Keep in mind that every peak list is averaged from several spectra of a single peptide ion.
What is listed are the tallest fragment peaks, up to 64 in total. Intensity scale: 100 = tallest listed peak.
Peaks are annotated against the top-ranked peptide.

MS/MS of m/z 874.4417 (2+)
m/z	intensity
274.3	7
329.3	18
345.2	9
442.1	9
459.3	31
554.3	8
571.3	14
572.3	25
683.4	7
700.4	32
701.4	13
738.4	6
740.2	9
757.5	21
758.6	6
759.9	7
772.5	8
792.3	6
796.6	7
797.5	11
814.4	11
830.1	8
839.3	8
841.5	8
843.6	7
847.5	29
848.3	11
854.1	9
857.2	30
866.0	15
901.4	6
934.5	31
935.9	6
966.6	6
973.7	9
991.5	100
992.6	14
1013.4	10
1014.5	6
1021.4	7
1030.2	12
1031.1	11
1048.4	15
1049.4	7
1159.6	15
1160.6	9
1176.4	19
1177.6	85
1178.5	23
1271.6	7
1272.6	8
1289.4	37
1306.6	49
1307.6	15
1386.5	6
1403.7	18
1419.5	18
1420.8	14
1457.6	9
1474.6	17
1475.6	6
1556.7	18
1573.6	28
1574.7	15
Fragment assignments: {"274.3": "y2", "329.3": "b3", "345.2": "y3", "442.1": "b4", "459.3": "y4", "571.3": "b5", "572.3": "y5", "683.4": "y6-NH3", "700.4": "y6", "701.4": "y6 M+1", "740.2": "b6-NH3", "757.5": "b6", "758.6": "b6 M+1", "759.9": "y13²⁺", "814.4": "b7", "847.5": "y7", "901.4": "b8", "934.5": "y8", "991.5": "y9", "992.6": "y9 M+1", "1048.4": "b9", "1049.4": "b9 M+1", "1159.6": "y10-H2O or b10-NH3", "1176.4": "b10", "1177.6": "y10", "1178.5": "y10 M+1", "1271.6": "b11-H2O", "1272.6": "b11-NH3", "1289.4": "b11", "1306.6": "y11", "1307.6": "y11 M+1", "1386.5": "b12-NH3", "1403.7": "b12", "1419.5": "y12", "1457.6": "b13-NH3", "1474.6": "b13", "1475.6": "b13 M+1", "1556.7": "b14-NH3", "1573.6": "b14", "1574.7": "b14 M+1"}
Proposed peptides: {"NDVLEWGSFQLNAVR": "almost certain, 99%"}
Modified residues: none
Molecular formula: C78H118N22O24
Calculated mass: 1746.8689 Da
Protein match: Ubiquinone biosynthesis protein coq9, mitochondrial (coq9, O13850)
Location: 228-242

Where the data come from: The sample derives from Schizosaccharomyces pombe. Precursor fragmentation: CID. Fragment tolerance: 0.5 m/z.